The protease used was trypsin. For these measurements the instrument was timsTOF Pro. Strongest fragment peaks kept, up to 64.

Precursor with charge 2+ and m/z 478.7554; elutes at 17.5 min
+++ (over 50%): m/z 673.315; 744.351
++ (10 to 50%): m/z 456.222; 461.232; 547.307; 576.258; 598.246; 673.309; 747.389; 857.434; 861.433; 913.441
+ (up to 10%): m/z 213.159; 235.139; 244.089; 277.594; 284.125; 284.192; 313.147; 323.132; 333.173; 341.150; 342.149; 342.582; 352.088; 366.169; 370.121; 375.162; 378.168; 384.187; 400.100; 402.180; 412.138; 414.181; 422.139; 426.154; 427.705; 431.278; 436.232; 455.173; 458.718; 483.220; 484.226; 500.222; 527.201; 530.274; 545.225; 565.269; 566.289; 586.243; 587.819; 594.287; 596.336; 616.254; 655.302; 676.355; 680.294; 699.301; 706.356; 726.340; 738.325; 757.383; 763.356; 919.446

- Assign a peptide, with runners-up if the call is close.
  {"VIAPDGAADK": "near certain, 99%"}

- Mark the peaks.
  333.173	y(3)
461.232	y(5)
576.258	y(6)
673.315	y(7)
744.351	y(8)
857.434	y(9)
213.159	b(2)
284.192	b(3)
655.302	y(7)-H2O
726.340	y(8)-H2O
284.125	internal-APD